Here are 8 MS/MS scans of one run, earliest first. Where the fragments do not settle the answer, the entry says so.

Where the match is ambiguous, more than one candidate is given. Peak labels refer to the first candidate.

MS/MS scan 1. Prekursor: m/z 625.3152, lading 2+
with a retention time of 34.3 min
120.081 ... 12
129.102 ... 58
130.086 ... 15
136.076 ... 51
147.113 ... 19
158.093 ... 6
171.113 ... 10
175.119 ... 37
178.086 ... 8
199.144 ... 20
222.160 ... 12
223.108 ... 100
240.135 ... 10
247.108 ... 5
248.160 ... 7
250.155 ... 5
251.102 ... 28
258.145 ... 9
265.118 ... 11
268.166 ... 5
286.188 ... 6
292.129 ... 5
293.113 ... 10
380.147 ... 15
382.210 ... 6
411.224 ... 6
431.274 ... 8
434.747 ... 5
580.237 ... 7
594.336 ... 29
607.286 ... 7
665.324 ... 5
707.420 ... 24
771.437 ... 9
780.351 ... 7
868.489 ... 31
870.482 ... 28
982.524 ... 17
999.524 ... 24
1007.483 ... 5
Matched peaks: y1 +R (175.119); y3 +QK (431.274); y4 +Y (594.336); y5 +I (707.420); y6 +Y (870.482); y7 +E (999.524); b2 +SY (251.102); b3 +E (380.147); y1-NH3 (158.093); y2-NH3 (286.188); a2 (223.108); int. YE-CO (265.118); int. YQ (292.129); int. YE (293.113); imm(Y) (136.076)
Candidate: SYEYIYQKR - confident
Precursor mass error: +1.6 ppm

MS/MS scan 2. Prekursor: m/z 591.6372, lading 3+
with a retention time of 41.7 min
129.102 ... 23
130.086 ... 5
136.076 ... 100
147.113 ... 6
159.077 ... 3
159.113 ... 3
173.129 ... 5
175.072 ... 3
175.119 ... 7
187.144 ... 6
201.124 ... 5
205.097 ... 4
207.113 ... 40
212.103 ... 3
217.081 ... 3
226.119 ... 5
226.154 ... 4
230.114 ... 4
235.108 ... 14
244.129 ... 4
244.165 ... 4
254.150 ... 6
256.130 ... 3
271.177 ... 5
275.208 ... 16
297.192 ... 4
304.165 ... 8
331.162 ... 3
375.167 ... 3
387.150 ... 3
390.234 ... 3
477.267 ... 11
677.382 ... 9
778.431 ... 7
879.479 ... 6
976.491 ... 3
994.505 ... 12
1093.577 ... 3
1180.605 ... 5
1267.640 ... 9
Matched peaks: y1 +K (147.113); y2 +K (275.208); y3 +D (390.234); y4 +S (477.267); y6 +SI (677.382); y7 +T (778.431); y8 +T (879.479); y9 +D (994.505); y10 +V (1093.577); y11 +S (1180.605); y12 +S (1267.640); b2 +YA (235.108); y1-H2O (129.102); y1-NH3 (130.086); y9-H2O (976.491); b4-H2O (375.167); a2 (207.113); int. GT (159.077); int. IS-CO (173.129); int. SS (175.072); int. IS (201.124); int. AGT-H2O (212.103); int. DT (217.081); int. AGT (230.114); int. DK (244.129); int. SDK (331.162); imm(Y) (136.076)
Candidate: YAGTISSVDTTSISDKK - confident
Precursor mass error: +3.3 ppm

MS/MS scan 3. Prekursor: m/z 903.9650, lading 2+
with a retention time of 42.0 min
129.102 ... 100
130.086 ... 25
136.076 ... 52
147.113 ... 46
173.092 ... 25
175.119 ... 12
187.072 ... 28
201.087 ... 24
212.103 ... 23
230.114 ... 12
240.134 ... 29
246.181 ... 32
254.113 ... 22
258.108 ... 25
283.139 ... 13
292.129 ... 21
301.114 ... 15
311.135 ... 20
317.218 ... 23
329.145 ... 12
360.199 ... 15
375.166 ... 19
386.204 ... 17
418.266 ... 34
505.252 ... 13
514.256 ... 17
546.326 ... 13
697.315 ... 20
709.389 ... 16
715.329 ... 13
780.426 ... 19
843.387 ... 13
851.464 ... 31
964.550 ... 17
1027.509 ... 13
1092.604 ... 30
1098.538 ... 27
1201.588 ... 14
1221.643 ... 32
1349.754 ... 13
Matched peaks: y1 +K (147.113); y2 +V (246.181); y3 +A (317.218); y4 +T (418.266); y5 +Q (546.326); y6 +Y (709.389); y7 +A (780.426); y8 +A (851.464); y9 +I (964.550); y11 +GA (1092.604); y12 +E (1221.643); y13 +K (1349.754); b2 +EA (201.087); b4 +AG (329.145); b7 +EKE (715.329); b9 +GA (843.387); b11 +IA (1027.509); b11++ (514.256); b12 +A (1098.538); y1-H2O (129.102); y1-NH3 (130.086); b3-H2O (254.113); b4-H2O (311.135); b7-H2O (697.315); b11-H2O++ (505.252); a2 (173.092); int. GE (187.072); int. QT-H2O (212.103); int. QT (230.114); int. AGE (258.108); int. YQ (292.129); int. AGEK (386.204); imm(Y) (136.076)
Candidate: EAAGEKEGAIAAYQTAVK - confident
Precursor mass error: -0.3 ppm

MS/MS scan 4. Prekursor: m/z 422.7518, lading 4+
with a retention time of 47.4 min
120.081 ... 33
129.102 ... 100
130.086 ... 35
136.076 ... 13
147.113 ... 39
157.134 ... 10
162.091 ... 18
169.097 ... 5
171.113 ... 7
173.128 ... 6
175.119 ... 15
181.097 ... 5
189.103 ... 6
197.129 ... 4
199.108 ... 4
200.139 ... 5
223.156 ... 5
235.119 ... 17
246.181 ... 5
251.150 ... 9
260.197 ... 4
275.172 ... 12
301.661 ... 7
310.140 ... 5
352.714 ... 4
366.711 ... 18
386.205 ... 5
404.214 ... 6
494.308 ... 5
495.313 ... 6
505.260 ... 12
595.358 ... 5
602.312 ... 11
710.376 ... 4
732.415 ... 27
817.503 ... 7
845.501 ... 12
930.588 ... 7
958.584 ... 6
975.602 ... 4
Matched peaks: y1 +K (147.113); y3 +GA (275.172); y4 +E (404.214); y5 +T (505.260); y6 +P (602.312); y6++ (301.661); b2 +HL (251.150); b6 (732.415); b6++ (366.711); b7 +L (845.501); b8 +L (958.584); y1-H2O (129.102); y1-NH3 (130.086); y2-H2O (200.139); y4-H2O (386.205); a2 (223.156); a7 (817.503); a8 (930.588)
Candidate: HLRPVELLKPTEGAK - confident
Precursor mass error: +0.0 ppm

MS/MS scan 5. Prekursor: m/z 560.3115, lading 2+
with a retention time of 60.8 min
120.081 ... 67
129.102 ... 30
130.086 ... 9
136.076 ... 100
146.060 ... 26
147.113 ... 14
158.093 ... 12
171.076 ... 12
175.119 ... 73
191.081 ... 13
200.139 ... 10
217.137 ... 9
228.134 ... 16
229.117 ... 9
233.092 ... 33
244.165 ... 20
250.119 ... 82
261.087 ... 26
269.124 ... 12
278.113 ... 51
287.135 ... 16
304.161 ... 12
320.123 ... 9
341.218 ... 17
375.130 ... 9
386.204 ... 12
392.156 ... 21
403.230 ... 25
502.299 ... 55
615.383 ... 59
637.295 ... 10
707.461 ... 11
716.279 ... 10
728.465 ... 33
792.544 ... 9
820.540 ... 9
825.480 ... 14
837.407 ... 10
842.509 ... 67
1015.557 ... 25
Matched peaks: y1 +R (175.119); y2 +E (304.161); y3 +V (403.230); y4 +V (502.299); y5 +L (615.383); y6 +L (728.465); y7 +N (842.509); b2 +NY (278.113); b3 +N (392.156); y1-NH3 (158.093); y2-NH3 (287.135); y3-NH3 (386.204); y7-NH3 (825.480); b2-NH3 (261.087); b3-NH3 (375.130); a2 (250.119); int. NL-CO (200.139); int. NL (228.134); int. VE (229.117); int. NLL (341.218); imm(Y) (136.076)
Candidate: NYNLLVVER - confident
Precursor mass error: +0.0 ppm

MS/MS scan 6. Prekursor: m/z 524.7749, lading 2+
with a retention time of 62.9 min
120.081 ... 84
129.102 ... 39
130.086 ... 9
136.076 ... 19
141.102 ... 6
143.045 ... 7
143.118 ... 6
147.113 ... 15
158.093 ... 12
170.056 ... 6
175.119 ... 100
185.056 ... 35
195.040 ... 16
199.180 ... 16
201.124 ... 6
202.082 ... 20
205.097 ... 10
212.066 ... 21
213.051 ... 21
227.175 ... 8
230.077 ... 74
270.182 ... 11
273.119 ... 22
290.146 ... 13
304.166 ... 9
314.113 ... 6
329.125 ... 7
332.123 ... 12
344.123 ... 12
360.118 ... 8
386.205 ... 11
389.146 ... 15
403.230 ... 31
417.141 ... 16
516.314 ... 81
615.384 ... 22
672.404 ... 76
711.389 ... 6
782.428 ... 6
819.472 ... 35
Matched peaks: y1 +R (175.119); y2 +D (290.146); y3 +I (403.230); y4 +I (516.314); y5 +V (615.384); y6 +G (672.404); y7 +F (819.472); b2 +DN (230.077); y1-NH3 (158.093); y2-NH3 (273.119); y3-NH3 (386.205); b2-H2O (212.066); b2-NH3 (213.051); b3-NH3 (360.118); b4-NH3 (417.141); a2 (202.082); int. II-CO (199.180); int. FG (205.097); int. II (227.175); int. GVI (270.182); int. FGV (304.166); imm(F) (120.081)
Candidate: DNFGVIIDR - confident
Precursor mass error: +0.3 ppm

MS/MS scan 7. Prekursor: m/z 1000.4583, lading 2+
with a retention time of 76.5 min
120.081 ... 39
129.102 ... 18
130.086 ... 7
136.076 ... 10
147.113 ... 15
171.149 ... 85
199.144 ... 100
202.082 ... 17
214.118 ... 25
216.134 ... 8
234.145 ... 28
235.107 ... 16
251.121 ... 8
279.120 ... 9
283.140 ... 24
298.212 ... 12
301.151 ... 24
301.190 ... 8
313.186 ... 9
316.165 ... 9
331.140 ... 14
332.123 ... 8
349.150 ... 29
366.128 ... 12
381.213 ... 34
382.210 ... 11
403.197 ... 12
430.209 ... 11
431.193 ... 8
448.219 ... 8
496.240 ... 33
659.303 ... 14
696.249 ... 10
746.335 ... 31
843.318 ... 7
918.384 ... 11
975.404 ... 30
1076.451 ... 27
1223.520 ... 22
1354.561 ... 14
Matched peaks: y1 +K (147.113); y2 +S (234.145); y3 +F (381.213); y4 +D (496.240); y5 +Y (659.303); y6 +S (746.335); y8 +GD (918.384); y9 +G (975.404); y10 +T (1076.451); y11 +F (1223.520); y12 +M (1354.561); b2 +VV (199.144); b3 +V (298.212); y1-H2O (129.102); y1-NH3 (130.086); y2-H2O (216.134); a2 (171.149); int. NS (202.082); int. VN (214.118); int. SF (235.107); int. VNS-H2O (283.140); int. VNS (301.151); int. VVN (313.186); int. NSF-H2O (331.140); int. NSF (349.150); int. DSY (366.128); int. VNSF (448.219); imm(F) (120.081); imm(Y) (136.076)
Candidate: VVVNSFMFTGGDSYDFSK - confident
Precursor mass error: -0.6 ppm

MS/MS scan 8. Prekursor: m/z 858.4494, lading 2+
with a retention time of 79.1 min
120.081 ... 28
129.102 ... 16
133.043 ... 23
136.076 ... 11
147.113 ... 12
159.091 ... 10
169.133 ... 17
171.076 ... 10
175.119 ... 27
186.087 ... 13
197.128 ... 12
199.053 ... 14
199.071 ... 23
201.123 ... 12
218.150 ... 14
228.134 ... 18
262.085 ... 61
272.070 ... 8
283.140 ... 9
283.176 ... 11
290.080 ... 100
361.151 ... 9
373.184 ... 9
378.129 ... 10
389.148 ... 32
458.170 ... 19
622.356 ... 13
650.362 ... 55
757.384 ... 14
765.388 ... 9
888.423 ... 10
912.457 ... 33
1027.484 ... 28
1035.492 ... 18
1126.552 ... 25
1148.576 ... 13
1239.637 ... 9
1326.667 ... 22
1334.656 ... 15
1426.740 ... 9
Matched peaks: y1 +K (147.113); y2 +A (218.150); y6 (622.356); b3 +LGG (228.134); y1-H2O (129.102); y2-NH3 (201.123); imm(F) (120.081)
Candidate: LGGMM(+15.99)TAGLFVGSFLAK - likely / LGGM(+15.99)MTAGLFVGSFLAK - unlikely
Too few site-determining ions to place the modification firmly.
Likely also present: C(+57.02)EVSLVDFDLFNTR (2+), giving y1 (175.119); b2 (290.080); b3 (389.148); y5 (650.362); y6 (765.388); y7 (912.457); y8 (1027.484); y9 (1126.552); y10 (1239.637); y11 (1326.667)

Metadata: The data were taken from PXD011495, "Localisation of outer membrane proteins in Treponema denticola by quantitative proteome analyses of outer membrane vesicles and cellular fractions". The biological material was derived from Treponema denticola ATCC 35405. Cleaved with trypsin. The measurements were made on Q Exactive.